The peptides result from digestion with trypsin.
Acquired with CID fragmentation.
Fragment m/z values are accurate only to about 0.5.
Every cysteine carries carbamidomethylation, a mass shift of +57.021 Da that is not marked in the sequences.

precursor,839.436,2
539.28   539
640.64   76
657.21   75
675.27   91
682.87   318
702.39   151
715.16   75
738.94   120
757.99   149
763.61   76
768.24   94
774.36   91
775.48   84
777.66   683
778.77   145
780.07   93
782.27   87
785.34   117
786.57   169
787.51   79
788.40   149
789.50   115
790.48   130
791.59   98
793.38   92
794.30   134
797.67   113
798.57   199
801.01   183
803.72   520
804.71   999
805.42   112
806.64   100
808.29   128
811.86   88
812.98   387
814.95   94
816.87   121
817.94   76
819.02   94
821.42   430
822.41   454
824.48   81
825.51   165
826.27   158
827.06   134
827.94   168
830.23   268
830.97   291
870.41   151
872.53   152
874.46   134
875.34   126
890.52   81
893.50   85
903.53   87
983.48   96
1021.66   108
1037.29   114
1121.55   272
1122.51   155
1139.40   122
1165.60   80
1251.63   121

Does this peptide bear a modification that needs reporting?
No modifications to list.

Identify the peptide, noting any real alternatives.
PMVVETFATYPPLGR
Conf.: 99%

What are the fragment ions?
539.28: y5
657.21: b6
702.39: y6
803.72: y7
874.46: y8
1021.66: y9
1121.55: b10-H2O
1139.40: b10
1251.63: y11

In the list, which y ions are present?
y5, y6, y7, y8, y9 and y11.